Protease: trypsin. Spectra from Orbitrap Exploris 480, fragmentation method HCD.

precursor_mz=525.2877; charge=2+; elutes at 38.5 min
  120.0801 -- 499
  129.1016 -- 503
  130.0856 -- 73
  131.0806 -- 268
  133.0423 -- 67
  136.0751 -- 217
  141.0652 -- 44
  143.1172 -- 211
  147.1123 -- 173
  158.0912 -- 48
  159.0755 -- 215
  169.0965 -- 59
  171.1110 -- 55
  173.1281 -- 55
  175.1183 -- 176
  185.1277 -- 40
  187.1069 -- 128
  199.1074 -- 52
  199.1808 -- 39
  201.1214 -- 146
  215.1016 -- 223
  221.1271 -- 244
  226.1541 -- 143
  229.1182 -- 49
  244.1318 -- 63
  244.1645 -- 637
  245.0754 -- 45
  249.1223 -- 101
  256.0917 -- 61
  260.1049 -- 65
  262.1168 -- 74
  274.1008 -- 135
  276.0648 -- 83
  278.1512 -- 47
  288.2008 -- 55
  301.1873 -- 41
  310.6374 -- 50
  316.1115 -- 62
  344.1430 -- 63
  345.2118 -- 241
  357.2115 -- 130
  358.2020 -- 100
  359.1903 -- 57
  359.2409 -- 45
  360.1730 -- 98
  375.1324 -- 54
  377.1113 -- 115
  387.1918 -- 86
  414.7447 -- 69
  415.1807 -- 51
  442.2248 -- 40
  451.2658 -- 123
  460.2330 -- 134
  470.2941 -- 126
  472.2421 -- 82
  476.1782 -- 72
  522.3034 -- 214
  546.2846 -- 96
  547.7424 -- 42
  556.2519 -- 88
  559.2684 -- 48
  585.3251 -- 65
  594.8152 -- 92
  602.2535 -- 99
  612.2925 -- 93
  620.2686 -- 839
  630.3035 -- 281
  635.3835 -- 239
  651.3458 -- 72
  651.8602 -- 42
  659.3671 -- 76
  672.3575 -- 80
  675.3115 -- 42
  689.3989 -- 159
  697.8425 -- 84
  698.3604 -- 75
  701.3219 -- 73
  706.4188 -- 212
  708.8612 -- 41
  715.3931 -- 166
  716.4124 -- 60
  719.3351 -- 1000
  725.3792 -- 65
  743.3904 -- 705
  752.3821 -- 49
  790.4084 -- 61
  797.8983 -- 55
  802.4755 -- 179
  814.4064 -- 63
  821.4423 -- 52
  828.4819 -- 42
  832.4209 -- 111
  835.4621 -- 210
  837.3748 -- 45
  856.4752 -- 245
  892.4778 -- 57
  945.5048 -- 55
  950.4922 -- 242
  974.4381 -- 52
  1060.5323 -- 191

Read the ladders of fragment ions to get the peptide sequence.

The precursor, m/z 525.2877 with charge state 2+, has neutral mass 1048.561 Da.

Here is the y series, read from the C-terminus and starting from water plus a proton (19.018):
y1 175.1183: +156.1005 = R
y2 288.2008: +113.0825 = L/I
y3 451.2658: +163.0650 = Y
y4 522.3034: +71.0376 = A
y5 635.3835: +113.0801 = L/I
y6 706.4188: +71.0353 = A
y7 835.4621: +129.0433 = E
y8 950.4922: +115.0301 = D
Delta mass, final y ion to intact peptide (MH+): 99.08 = V

b ladder, read from the N-terminal end, beginning with a proton (1.007):
b2 215.1016: +214.0943 = maybe D + V; order not shown
b3 344.1430: +129.0414 = E
b4 415.1807: +71.0377 = A

This spectrum was matched to VDEALAYLR, which has a computed mass of 1048.555 Da. The masses do not tell L from I, so that choice is not read from the ladders.

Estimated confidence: 90%
Peak assignments:
950.4922 y8
635.3835 y5
215.1016 b2
136.0751 immonium Y
522.3034 y4
706.4188 y6
835.4621 y7
175.1183 y1
689.3989 y6-NH3
187.1069 a2
451.2658 y3
344.1430 b3
288.2008 y2
415.1807 b4
158.0912 y1-NH3